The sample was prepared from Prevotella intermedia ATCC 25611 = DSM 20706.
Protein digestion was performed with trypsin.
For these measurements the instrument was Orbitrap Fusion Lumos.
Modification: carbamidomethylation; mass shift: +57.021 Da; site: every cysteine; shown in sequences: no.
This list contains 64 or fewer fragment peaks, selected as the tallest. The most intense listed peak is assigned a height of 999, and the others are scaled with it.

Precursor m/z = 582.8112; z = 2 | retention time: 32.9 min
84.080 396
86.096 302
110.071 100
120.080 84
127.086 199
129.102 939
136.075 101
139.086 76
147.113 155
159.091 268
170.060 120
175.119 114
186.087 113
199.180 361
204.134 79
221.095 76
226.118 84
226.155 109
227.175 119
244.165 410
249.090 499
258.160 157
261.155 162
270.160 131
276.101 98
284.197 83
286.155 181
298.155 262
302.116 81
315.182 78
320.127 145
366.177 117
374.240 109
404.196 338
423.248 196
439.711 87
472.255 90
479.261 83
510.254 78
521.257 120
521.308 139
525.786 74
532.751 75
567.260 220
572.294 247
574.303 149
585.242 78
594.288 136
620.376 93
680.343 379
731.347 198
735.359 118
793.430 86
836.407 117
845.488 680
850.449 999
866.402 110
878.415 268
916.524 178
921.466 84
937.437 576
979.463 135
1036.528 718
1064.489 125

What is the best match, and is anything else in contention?
KWGILYCPK [90%]

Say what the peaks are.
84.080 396 imm. K-NH3
86.096 302 imm. L/I
110.071 100 n/a
120.080 84 n/a
127.086 199 n/a
129.102 939 y1-H2O
136.075 101 imm. Y
139.086 76 n/a
147.113 155 y1
159.091 268 imm. W
170.060 120 n/a
175.119 114 n/a
186.087 113 n/a
199.180 361 n/a
204.134 79 n/a
221.095 76 n/a
226.118 84 n/a
226.155 109 y2-H2O
227.175 119 n/a
244.165 410 y2
249.090 499 n/a
258.160 157 n/a
261.155 162 n/a
270.160 131 n/a
276.101 98 n/a
284.197 83 int. GIL
286.155 181 n/a
298.155 262 b2-NH3
302.116 81 n/a
315.182 78 b2
320.127 145 n/a
366.177 117 n/a
374.240 109 n/a
404.196 338 y3
423.248 196 n/a
439.711 87 n/a
472.255 90 n/a
479.261 83 n/a
510.254 78 y8-NH3++
521.257 120 n/a
521.308 139 n/a
525.786 74 n/a
532.751 75 n/a
567.260 220 y4
572.294 247 n/a
574.303 149 precursor-NH3++
585.242 78 n/a
594.288 136 n/a
620.376 93 n/a
680.343 379 y5
731.347 198 n/a
735.359 118 n/a
793.430 86 y6
836.407 117 n/a
845.488 680 n/a
850.449 999 y7
866.402 110 n/a
878.415 268 n/a
916.524 178 n/a
921.466 84 b7
937.437 576 n/a
979.463 135 n/a
1036.528 718 y8
1064.489 125 n/a
Further peaks fit a co-eluting peptide: VWFHDANFK (2+), giving b2 286.155, y4 479.261, y5 594.288, y6 731.347, y7 878.415, y8 1064.489